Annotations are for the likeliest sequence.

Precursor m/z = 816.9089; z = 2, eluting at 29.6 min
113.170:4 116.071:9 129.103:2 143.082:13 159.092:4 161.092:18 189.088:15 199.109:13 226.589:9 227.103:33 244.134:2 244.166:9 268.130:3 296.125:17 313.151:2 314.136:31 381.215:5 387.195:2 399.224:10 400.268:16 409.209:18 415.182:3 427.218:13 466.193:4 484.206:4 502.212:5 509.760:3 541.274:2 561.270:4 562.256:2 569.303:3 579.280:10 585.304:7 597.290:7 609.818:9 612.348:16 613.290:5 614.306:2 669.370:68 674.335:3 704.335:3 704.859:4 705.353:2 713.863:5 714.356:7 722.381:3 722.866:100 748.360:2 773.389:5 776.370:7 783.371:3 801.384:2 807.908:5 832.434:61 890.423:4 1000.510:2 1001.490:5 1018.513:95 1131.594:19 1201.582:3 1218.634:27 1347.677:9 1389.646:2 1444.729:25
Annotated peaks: 244.166 (y2), 400.268 (y3), 612.348 (y5), 669.370 (y6), 832.434 (y7), 1018.513 (y8), 509.760 (y8 2+), 1131.594 (y9), 1218.634 (y10), 609.818 (y10 2+), 1347.677 (y11), 674.335 (y11 2+), 1444.729 (y12), 722.866 (y12 2+), 773.389 (y13 2+), 189.088 (b2), 415.182 (b4), 502.212 (b5), 801.384 (b7), 1389.646 (b12), 129.103 (y1-H2O), 1000.510 (y8-H2O), 1001.490 (y8-NH3), 713.863 (y12-H2O 2+), 714.356 (y12-NH3 2+), 268.130 (b3-H2O), 484.206 (b5-H2O), 597.290 (b6-H2O), 783.371 (b7-H2O), 161.092 (a2), 807.908 (precursor-H2O 2+), 199.109 (internal TP), 227.103 (internal PQ[+0.9840]), 296.125 (internal PQ[+0.9840]S-H2O), 314.136 (internal PQ[+0.9840]S), 427.218 (internal PQ[+0.9840]SI), 159.092 (immonium W)
Leading candidate: STPQ[+0.9840]SIWYGPDRPK
Certainty: confident, 99%
Next best: none in contention
Formula: C74H109N19O23; Calculated monoisotopic mass: 1631.7944 Da; Explained intensity: 82%; Cleavages seen: 11 of 13; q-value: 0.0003; Measured neutral mass: 1631.803 Da; Order not shown by the fragments: P10-D11, P13-K14

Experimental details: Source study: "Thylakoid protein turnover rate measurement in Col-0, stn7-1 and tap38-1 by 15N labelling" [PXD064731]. Origin (species): Arabidopsis thaliana. Sample details: strain: Col-0; genotype: wild type; treatment: 15N metabolic labelling. The proteins underwent trypsin digestion. Data were collected with HCD fragmentation on Orbitrap Exploris 240.